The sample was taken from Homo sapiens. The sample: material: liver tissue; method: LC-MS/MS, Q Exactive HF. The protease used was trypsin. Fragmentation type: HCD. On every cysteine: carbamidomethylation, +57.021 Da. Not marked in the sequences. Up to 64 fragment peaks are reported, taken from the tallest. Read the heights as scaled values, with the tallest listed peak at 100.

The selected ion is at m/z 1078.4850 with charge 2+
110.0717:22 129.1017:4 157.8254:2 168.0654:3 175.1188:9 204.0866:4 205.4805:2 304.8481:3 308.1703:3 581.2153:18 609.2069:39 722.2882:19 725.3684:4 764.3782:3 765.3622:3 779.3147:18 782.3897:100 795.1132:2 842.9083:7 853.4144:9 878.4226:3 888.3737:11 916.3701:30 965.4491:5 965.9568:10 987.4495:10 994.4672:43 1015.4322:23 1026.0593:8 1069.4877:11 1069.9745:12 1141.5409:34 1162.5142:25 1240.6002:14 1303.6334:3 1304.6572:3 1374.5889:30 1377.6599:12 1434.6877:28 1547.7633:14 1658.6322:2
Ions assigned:
Imm-H 110.0717
y1 175.1188
int. HLG 308.1703
a5 581.2153
b5 609.2069
b6 722.2882
y7 725.3684
y8-NH3 765.3622
b7 779.3147
y8 782.3897
y16(2+) 842.9083
y17(2+) 878.4226
a8 888.3737
b8 916.3701
a9 987.4495
y10 994.4672
b9 1015.4322
precursor-H2O(2+) 1069.4877
precursor-NH3(2+) 1069.9745
y11 1141.5409
b10 1162.5142
y12 1240.6002
b12 1374.5889
y13 1377.6599
y14 1434.6877
y15 1547.7633
Potential peptides:
#1 [Gln->pyro-Glu]-QCEAHLGHVFPDGPGPNGQR, probability 90%
Monoisotopic mass: 2154.9654 Da | Share of listed intensity explained: 90% | Bonds covered: 11 of 19 | Protein: Methionine-R-sulfoxide reductase B2, mitochondrial (MSRB2, Q9Y3D2) | Protein positions: 148-167 | Protein's organism: Homo sapiens | Measured neutral mass: 2154.955 Da | Residues the ladder does not order: Q1-E3, P11-D12, P14-Q19